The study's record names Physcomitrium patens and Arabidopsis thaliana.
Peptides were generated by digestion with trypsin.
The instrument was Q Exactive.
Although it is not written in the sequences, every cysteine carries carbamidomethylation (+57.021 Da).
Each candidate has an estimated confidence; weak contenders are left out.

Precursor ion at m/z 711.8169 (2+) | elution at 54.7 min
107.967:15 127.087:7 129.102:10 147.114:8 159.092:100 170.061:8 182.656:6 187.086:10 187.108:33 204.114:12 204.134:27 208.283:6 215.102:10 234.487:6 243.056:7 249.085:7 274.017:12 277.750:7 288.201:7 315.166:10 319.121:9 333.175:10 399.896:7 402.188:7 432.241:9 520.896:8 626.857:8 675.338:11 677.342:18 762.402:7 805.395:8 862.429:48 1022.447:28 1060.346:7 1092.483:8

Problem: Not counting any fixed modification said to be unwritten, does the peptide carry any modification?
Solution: Negative.

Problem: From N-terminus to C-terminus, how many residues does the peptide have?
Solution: It has 13 residues.

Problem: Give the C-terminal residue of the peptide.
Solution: Lysine (K).

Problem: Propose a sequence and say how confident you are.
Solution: DVWCGQSGTVEGK (confident)

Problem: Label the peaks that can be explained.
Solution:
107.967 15 ?
127.087 7 ?
129.102 10 y1-H2O
147.114 8 y1
159.092 100 imm W
170.061 8 ?
182.656 6 ?
187.086 10 ?
187.108 33 a2
204.114 12 ?
204.134 27 y2
208.283 6 ?
215.102 10 b2
234.487 6 ?
243.056 7 ?
249.085 7 ?
274.017 12 ?
277.750 7 ?
288.201 7 ?
315.166 10 y3-H2O
319.121 9 ?
333.175 10 y3
399.896 7 ?
402.188 7 ?
432.241 9 y4
520.896 8 ?
626.857 8 ?
675.338 11 ?
677.342 18 y7
762.402 7 ?
805.395 8 y8
862.429 48 y9
1022.447 28 y10
1060.346 7 ?
1092.483 8 ?